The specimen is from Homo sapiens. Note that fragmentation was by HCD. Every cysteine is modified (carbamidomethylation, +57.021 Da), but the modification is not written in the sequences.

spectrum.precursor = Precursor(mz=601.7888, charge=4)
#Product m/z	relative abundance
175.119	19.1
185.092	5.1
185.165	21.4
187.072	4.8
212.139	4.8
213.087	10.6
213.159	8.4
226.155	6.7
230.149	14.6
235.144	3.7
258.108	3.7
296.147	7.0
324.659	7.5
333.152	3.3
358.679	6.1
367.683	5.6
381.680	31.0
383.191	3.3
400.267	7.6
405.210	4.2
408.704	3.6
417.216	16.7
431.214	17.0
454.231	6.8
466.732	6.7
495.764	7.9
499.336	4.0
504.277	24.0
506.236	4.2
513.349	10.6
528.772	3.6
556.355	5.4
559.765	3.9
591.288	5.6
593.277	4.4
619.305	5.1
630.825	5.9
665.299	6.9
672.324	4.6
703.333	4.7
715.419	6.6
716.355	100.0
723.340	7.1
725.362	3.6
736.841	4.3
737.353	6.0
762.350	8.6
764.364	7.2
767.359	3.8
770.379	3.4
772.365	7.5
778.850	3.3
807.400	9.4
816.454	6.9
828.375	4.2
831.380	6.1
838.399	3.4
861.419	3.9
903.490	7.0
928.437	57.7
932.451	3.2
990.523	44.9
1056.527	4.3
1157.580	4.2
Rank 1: PPTSAHGNVAEGETKPDPDVTER
Estimated probability: 99%
Calculated mass: 2403.1302 Da
Precursor error: -1.7 ppm
Explained intensity: 64%
Protein's organism: Homo sapiens
Observed mass: 2403.126 Da
Residues whose order the peaks leave open: T3-S4, T21-E22
Peak annotations: 175.12 is y1, 185.09 is int(PD-CO), 187.07 is int(EG), 212.14 is int(TK-H2O), 213.09 is int(PD), 226.16 is int(KP), 230.15 is int(TK), 258.11 is int(AEG), 296.15 is b6++, 324.66 is b7++, 358.68 is y6++, 381.68 is b8++, 383.19 is b4, 405.21 is y3, 431.21 is b9++, 454.23 is b5, 466.73 is b10++, 504.28 is y4, 528.77 is y9++, 559.77 is b12++, 591.29 is b6, 619.31 is y5, 672.32 is y12++, 716.36 is y6, 736.84 is y13++, 737.35 is y21+++, 762.35 is b8, 772.37 is y14++, 831.38 is y7, 861.42 is b9, 928.44 is y8, 932.45 is b10, 1056.53 is y9, 1157.58 is y10